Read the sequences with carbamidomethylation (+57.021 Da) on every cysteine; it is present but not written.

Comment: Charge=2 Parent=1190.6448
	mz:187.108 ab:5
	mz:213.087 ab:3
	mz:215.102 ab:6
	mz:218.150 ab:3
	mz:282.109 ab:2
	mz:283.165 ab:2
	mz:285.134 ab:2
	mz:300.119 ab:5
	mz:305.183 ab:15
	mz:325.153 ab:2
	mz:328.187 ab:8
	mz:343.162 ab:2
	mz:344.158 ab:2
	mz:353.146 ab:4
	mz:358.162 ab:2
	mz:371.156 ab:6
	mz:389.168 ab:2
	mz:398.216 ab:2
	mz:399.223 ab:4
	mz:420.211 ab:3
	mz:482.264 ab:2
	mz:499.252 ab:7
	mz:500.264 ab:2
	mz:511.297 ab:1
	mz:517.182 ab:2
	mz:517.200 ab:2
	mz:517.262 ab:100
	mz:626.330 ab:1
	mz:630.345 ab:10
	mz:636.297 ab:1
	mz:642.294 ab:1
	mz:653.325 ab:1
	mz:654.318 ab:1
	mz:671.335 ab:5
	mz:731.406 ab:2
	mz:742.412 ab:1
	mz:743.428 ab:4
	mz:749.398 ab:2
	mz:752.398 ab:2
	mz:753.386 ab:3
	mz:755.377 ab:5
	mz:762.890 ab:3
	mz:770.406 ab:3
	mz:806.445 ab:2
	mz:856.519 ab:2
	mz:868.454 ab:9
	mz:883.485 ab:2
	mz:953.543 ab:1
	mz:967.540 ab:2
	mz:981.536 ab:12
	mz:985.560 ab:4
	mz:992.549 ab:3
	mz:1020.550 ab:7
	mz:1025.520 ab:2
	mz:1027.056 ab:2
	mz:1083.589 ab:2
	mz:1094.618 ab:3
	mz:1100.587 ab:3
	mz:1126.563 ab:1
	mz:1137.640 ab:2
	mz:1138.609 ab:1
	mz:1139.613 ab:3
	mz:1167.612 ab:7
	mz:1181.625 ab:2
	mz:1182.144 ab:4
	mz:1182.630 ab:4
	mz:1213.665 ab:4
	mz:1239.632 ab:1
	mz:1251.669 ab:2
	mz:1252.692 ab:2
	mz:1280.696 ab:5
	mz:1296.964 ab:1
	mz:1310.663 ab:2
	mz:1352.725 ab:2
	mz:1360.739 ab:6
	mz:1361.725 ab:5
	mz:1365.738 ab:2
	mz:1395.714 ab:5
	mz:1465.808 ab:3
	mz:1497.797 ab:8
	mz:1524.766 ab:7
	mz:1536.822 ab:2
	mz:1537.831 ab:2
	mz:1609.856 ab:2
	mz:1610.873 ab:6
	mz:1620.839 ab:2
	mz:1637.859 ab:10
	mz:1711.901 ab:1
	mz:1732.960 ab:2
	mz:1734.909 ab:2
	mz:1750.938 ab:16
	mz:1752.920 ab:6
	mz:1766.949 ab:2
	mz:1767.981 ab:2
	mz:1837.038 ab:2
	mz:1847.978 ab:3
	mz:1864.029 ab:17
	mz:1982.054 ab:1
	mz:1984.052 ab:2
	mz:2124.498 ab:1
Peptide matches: {"DVLATNGVIHFIDELLIPDSAK": 0.99}
PTMs: none; Bonds covered: 19 of 21; Order not fixed by the main ion series: D1-V2, A21-K22
Matched peaks: 218.150 y2 | 305.183 y3 | 420.211 y4 | 517.262 y5 | 630.345 y6 | 743.428 y7 | 856.519 y8 | 985.560 y9 | 1100.587 y10 | 1213.665 y11 | 1360.739 y12 | 1497.797 y13 | 749.398 y13^2 | 1610.873 y14 | 1766.949 y16 | 1982.054 y18 | 1027.056 y19^2 | 1083.589 y20^2 | 215.102 b2 | 328.187 b3 | 399.223 b4 | 500.264 b5 | 671.335 b7 | 770.406 b8 | 883.485 b9 | 1020.550 b10 | 1167.612 b11 | 1280.696 b12 | 1395.714 b13 | 1524.766 b14 | 762.890 b14^2 | 1637.859 b15 | 1750.938 b16 | 1864.029 b17 | 499.252 y5-H2O | 967.540 y9-H2O | 482.264 b5-H2O | 653.325 b7-H2O | 654.318 b7-NH3 | 752.398 b8-H2O | 753.386 b8-NH3 | 1620.839 b15-NH3 | 187.108 a2 | 742.412 a8 | 992.549 a10 | 1139.613 a11 | 1609.856 a15 | 1181.625 prec-H2O^2 | 1182.144 prec-NH3^2 | 213.087 internal PD | 282.109 internal PDS-H2O | 285.134 internal HF | 300.119 internal PDS | 344.158 internal ATNG | 358.162 internal IDE | 371.156 internal PDSA | 398.216 internal IHF

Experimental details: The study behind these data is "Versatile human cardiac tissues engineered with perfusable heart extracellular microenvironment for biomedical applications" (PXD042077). The sample material stems from Sus scrofa domesticus. Experimental condition: material: decellularized heart extracellular matrix hydrogel. enzyme=trypsin. Instrument: Q Exactive HF; fragmentation: HCD.